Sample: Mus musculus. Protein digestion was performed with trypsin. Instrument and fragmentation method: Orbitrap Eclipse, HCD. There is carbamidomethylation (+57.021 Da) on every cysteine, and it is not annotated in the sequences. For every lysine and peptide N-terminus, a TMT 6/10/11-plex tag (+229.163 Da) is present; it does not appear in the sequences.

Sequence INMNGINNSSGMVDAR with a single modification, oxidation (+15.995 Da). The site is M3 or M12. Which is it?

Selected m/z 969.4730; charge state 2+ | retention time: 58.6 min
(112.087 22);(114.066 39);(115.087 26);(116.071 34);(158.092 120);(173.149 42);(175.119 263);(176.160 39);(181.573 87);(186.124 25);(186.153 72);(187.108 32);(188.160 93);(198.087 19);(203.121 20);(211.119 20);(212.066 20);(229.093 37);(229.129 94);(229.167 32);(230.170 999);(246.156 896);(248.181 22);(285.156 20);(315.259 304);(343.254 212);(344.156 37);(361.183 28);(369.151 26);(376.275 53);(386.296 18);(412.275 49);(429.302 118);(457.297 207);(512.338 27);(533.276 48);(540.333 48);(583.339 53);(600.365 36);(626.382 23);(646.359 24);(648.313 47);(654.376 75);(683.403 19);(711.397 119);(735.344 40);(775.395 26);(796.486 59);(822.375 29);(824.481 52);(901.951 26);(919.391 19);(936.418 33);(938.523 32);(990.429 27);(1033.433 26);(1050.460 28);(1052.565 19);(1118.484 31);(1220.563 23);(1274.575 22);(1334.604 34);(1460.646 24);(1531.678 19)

Position of the modification: M3. Written out: INM[Oxidation]NGINNSSGMVDAR. What is seen for y6 at 648.313, y7 at 735.344 and y13 at 1334.604 fits M3 and does not fit M12.

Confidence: very strong, 99%
What each peak is: [(112.09, "Imm-R-NH3"), (158.09, "y1-NH3"), (175.12, "y1"), (229.09, "internal-NN"), (229.13, "y2-NH3"), (230.17, "tag ion"), (246.16, "y2"), (285.16, "internal-NGI"), (315.26, "a1"), (343.25, "b1"), (344.16, "y3-NH3"), (361.18, "y3"), (429.30, "a2"), (457.30, "b2"), (540.33, "b3-CH4SO"), (648.31, "y6"), (654.38, "b4-CH4SO"), (711.40, "b5-CH4SO"), (735.34, "y7"), (775.40, "b5"), (822.38, "y8"), (824.48, "b6-CH4SO"), (919.39, "y9-NH3"), (936.42, "y9"), (938.52, "b7-CH4SO"), (1033.43, "y10-NH3"), (1050.46, "y10"), (1052.57, "b8-CH4SO"), (1220.56, "y12"), (1334.60, "y13")]